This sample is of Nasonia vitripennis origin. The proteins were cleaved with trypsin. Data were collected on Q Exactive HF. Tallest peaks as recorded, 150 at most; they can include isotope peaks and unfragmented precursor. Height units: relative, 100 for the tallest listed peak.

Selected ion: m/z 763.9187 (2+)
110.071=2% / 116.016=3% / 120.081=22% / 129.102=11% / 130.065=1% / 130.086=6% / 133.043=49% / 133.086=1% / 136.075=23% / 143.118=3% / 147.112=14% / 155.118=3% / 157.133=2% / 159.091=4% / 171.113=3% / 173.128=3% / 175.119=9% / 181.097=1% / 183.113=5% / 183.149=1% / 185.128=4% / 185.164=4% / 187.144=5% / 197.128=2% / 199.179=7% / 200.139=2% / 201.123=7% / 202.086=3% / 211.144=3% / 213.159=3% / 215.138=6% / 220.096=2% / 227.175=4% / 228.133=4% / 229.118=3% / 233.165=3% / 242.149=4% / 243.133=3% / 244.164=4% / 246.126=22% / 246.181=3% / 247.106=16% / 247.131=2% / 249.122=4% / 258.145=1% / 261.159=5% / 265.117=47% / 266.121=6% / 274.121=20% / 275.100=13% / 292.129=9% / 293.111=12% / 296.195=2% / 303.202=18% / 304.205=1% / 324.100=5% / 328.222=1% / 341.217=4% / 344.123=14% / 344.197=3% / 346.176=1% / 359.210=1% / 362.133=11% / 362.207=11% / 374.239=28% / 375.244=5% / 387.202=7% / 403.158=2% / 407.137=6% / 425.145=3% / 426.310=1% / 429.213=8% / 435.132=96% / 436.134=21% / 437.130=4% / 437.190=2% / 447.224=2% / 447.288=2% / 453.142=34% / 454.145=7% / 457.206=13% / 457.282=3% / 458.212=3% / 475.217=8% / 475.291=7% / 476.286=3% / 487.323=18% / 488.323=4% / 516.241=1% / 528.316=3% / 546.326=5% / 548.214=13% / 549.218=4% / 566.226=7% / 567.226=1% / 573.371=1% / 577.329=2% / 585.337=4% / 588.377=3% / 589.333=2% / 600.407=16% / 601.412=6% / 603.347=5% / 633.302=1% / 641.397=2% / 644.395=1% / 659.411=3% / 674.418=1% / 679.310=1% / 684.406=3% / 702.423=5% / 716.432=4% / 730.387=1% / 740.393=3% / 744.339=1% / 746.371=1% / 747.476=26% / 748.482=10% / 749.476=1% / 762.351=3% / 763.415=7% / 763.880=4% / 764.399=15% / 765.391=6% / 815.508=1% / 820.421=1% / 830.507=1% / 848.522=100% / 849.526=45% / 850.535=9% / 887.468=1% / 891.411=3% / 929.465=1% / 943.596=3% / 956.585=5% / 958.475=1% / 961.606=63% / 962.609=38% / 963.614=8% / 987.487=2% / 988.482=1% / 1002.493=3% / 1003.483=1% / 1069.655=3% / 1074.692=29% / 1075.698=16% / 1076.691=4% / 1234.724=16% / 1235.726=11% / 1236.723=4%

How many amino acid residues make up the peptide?
The peptide has 13 residues.

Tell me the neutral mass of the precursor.
Applying (m/z − 1.00728) × 2 yields 1525.823 Da.

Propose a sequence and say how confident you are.
EYC(+57.02)LITFLLAGVK (confidence 99%)

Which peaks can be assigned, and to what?
imm(F) at 120.08, y1-H2O at 129.10, y1-NH3 at 130.09, imm(C(cam)) at 133.04, imm(Y) at 136.08, y1 at 147.11, int LA-CO at 157.13, int LA at 185.13, int IT-CO at 187.14, int IT-H2O at 197.13, int LI-CO at 199.18, int IT at 215.14, int LI at 227.18, int AGV at 228.13, int FL-CO at 233.17, int LAG at 242.15, int C(+57.02)L-CO at 246.13, y2 at 246.18, int C(+57.02)L-CO iso1 at 247.13, int TF at 249.12, int FL at 261.16, a2 at 265.12, a2 iso1 at 266.12, int C(+57.02)L at 274.12, b2-H2O at 275.10, b2 at 293.11, y3 at 303.20, y3 iso1 at 304.21, int YC(+57.02) at 324.10, int LIT at 328.22, int LAGV at 341.22, int ITF-H2O at 344.20, int ITF at 362.21, y4 at 374.24, y4 iso1 at 375.24, int C(+57.02)LI at 387.20, a3 at 425.15, b3-H2O at 435.13, b3-H2O iso1 at 436.13, b3 at 453.14, b3 iso1 at 454.15, int LITF at 475.29, y5 at 487.32, y5 iso1 at 488.32, b4-H2O at 548.21, b4-H2O iso1 at 549.22, b4 at 566.23, b4 iso1 at 567.23, y6 at 600.41, y6 iso1 at 601.41, b5 at 679.31, y7 at 747.48, y7 iso1 at 748.48, y8-H2O at 830.51, y8 at 848.52, y8 iso1 at 849.53, y8 iso2 at 850.54, y9-H2O at 943.60, y9 at 961.61, y9 iso1 at 962.61, y9 iso2 at 963.61, y10 at 1074.69, y10 iso1 at 1075.70, y11 at 1234.72, y11 iso1 at 1235.73, y11 iso2 at 1236.72

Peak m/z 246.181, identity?
At m/z 246.181 the ion is y2, which denotes the last 2 residues (VK), charge 1+.

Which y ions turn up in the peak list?
y1, y2, y3, y4, y5, y6, y7, y8, y9, y10 and y11.

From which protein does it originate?
Staphylococcal nuclease domain-containing protein 1 (A0A7M7H6T8), residues 538 to 550; the same sequence is also encoded elsewhere (other genes: 1).

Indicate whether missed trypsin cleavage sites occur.
None present.